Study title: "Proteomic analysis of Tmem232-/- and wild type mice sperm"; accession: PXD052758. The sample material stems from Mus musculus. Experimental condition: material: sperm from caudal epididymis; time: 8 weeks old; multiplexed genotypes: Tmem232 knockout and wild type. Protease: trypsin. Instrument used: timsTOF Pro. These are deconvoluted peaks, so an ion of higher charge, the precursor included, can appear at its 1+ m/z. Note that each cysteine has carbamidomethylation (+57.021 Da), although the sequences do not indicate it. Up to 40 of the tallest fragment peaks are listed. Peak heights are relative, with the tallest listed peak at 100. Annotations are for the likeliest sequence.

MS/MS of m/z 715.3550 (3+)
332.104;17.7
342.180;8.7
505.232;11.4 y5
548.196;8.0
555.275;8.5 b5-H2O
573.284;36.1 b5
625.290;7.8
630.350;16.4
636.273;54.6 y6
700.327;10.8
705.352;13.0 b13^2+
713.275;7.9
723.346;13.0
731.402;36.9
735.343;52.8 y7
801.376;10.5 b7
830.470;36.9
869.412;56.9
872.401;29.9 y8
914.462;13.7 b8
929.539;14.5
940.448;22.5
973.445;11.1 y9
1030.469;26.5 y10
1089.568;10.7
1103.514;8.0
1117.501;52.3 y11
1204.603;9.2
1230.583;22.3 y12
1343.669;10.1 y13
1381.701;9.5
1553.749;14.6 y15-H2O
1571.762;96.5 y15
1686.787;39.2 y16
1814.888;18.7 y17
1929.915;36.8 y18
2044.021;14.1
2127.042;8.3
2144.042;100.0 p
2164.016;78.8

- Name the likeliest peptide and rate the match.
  {"TLDKDPMLLSGTHVMEGSGR": "99%"}

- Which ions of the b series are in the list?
  b5, b7, b8 and b13.